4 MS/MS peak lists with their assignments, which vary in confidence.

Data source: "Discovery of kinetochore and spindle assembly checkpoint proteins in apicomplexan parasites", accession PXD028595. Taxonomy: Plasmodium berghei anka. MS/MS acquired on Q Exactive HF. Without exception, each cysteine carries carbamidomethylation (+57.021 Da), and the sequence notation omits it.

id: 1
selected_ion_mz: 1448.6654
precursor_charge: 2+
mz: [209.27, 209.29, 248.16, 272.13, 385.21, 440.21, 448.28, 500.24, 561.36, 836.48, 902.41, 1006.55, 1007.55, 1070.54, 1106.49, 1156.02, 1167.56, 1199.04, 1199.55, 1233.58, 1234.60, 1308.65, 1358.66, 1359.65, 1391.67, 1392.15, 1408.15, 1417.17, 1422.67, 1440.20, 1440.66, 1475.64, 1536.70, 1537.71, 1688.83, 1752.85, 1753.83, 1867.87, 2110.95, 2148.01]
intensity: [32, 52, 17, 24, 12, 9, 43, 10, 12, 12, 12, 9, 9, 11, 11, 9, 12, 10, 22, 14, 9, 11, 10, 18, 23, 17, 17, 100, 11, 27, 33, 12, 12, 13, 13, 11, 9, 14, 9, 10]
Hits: none found

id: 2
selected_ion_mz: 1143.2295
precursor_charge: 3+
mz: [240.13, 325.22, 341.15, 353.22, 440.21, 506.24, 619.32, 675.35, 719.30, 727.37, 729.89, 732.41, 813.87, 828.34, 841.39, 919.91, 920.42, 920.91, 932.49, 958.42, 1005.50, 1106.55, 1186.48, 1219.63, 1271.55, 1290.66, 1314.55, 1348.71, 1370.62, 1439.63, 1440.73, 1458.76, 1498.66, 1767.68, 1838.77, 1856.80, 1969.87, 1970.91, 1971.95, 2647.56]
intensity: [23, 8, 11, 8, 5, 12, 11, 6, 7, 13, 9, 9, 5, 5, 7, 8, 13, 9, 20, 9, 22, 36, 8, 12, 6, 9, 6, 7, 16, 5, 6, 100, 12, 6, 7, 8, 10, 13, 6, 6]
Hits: unassigned

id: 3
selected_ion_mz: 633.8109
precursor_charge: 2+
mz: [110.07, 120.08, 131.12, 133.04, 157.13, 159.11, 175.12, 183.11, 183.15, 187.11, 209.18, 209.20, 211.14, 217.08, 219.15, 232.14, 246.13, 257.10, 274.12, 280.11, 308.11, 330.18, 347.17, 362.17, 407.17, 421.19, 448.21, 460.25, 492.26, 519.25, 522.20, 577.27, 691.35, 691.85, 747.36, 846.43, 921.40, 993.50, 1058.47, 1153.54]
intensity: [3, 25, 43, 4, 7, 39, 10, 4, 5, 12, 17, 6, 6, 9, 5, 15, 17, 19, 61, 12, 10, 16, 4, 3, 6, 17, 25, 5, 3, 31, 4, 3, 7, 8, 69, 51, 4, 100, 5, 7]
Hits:
  LCFVDLAGSER, probability 99%
Chemical formula: C54H87N15O18S; Theoretical neutral mass: 1265.6074 Da
Interpreted peaks: 120.08 F immonium, 133.04 C(cam) immonium, 175.12 y1, 217.08 int. SE, 246.13 a2, 274.12 b2, 280.11 int. CF-CO, 308.11 int. CF, 362.17 int. FVD, 407.17 int. CFV, 421.19 b3, 448.21 y4, 519.25 y5, 522.20 int. CFVD, 577.27 y10²⁺, 747.36 y7, 846.43 y8, 993.50 y9

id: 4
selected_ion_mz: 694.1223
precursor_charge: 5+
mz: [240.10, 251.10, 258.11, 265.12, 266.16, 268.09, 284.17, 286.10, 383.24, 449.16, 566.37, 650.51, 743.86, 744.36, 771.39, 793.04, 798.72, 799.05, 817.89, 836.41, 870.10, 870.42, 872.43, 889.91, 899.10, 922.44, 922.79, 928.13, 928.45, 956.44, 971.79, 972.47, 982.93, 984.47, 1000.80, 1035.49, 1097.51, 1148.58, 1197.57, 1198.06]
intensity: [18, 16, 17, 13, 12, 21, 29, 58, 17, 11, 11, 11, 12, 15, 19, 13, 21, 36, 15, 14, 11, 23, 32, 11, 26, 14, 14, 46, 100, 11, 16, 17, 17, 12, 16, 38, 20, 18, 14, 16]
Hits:
  DSTYSMSSTLSLTKADYESHNLYTCEVVHK, probability 99%
Chemical formula: C148H228N38O54S2; Theoretical neutral mass: 3465.5705 Da
Interpreted peaks: 251.10 int. YS, 265.12 int. TY, 266.16 y2-H2O, 284.17 y2, 286.10 b3-H2O, 383.24 y3, 449.16 b4-H2O, 743.86 y12²⁺, 744.36 y12²⁺ iso1, 771.39 y6, 798.72 y20³⁺, 799.05 y20³⁺ iso1, 836.41 y21³⁺, 870.10 y22³⁺, 870.42 y22³⁺ iso1, 872.43 y7, 889.91 y14²⁺, 899.10 y23³⁺, 928.13 y24³⁺, 928.45 y24³⁺ iso1, 971.79 y25³⁺, 982.93 y16²⁺, 1000.80 y26³⁺, 1035.49 y8, 1097.51 y18²⁺, 1148.58 y9, 1197.57 y20²⁺, 1198.06 y20²⁺ iso1